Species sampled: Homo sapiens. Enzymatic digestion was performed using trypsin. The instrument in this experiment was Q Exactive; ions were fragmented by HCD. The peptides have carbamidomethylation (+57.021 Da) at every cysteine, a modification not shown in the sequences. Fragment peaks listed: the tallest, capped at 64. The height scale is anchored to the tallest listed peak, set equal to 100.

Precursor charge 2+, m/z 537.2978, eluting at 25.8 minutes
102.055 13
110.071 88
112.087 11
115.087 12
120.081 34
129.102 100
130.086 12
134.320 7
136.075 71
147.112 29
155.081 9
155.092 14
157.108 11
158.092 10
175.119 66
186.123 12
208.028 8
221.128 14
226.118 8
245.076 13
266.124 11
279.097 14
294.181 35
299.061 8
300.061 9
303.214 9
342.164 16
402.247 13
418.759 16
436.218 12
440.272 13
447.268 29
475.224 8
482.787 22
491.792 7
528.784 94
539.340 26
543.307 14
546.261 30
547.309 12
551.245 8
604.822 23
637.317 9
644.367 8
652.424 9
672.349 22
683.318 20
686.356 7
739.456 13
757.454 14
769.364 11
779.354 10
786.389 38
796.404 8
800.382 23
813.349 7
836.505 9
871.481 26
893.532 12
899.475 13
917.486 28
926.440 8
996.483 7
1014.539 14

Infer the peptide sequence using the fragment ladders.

Taking the precursor at m/z 537.2978 with its charge of 2+, we get a neutral mass of 1072.581 Da.

y series | from C-terminus | start H2O + H+ (19.018):
y1 175.119: +156.101 = R
y3 402.247: +227.128 = a gap, perhaps A + R, or L/I + N, or Q + V
y5 644.367: +242.120 = a gap, perhaps E + L/I, or K + N, or N + Q
y6 757.454: +113.087 = L/I
y7 917.486: +160.032 = C(+57.02)
Delta mass, final y ion to intact peptide (MH+): 156.10 = R

b series read N-terminus first; origin at a proton (1.007):
b ion 543.307: +542.300 = an open gap
b ion 672.349: +129.042 = E
b ion 786.389: +114.040 = N
b ion 899.475: +113.086 = L/I
The last b ion falls 156.10 short of MH+ minus water, which corresponds to R

Across the two ladders, b 543.307 to the complement of y 644.367: 113.08 = L/I

Peptide matched to the spectrum: RCLLENIR, computed mass 1072.581 Da. The masses do not tell L from I, so that choice is not read from the ladders.

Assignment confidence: 0.99
Peak assignments: 528.784 [prec-NH3^2]; 175.119 [y1]; 786.389 [b6]; 917.486 [y7]; 871.481 [a7]; 672.349 [b5]; 757.454 [y6]; 543.307 [b4]; 899.475 [b7]; 402.247 [y3]; 102.055 [immonium E]; 769.364 [b6-NH3]; 157.108 [y1-H2O]; 112.087 [immonium R-NH3]; 158.092 [y1-NH3]; 644.367 [y5]